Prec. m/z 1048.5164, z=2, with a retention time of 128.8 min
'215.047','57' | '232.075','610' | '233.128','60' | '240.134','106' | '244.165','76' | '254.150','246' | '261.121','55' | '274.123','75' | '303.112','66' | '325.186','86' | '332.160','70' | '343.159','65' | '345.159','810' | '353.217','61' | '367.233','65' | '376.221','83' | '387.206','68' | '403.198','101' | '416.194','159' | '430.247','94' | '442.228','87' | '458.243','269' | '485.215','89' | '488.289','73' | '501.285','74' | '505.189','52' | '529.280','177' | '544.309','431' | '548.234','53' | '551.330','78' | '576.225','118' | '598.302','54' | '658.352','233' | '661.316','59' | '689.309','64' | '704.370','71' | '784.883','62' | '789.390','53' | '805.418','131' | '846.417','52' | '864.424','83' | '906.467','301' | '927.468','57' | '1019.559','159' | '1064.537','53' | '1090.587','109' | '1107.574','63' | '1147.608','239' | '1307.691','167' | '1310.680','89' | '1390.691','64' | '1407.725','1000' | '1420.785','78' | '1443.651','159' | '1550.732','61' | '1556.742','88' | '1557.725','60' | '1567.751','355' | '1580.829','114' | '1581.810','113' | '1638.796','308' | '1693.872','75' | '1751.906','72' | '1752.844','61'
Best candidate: AC[Carbamidomethyl]IIAC[Carbamidomethyl]PYGAITFNPATQK
Posterior probability: 99%
Modified residues: carbamidomethylation on C2 and carbamidomethylation on C6; Elemental formula: C93H146N24O27S2; Bond coverage: 14 of 18; Protein's organism: Aquifex aeolicus
Ions assigned: 232.075: b2, 233.128: int. PY-CO, 261.121: int. PY, 274.123: int. C[Carbamidomethyl]I, 345.159: b3, 376.221: y3, 387.206: int. C[Carbamidomethyl]II, 430.247: a4, 458.243: b4, 501.285: a5, 529.280: b5, 544.309: y5, 658.352: y6, 661.316: a6, 689.309: b6, 704.370: y13^2, 805.418: y7, 906.467: y8, 1019.559: y9, 1090.587: y10, 1147.608: y11, 1310.680: y12, 1390.691: y13-NH3, 1407.725: y13, 1550.732: y14-NH3, 1567.751: y14, 1638.796: y15

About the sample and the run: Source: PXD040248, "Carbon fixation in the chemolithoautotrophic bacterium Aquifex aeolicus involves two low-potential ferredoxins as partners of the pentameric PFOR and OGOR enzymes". Species sampled: Aquifex aeolicus. Conditions of this sample: strain: VF5; material: cells; medium: SME mineral medium with thiosulfate under H2/CO2; time: late exponential phase; extract: total protein extract (5% SDS), S-Trap digestion. Cleavage enzyme: trypsin. Data were collected with HCD fragmentation on Q Exactive.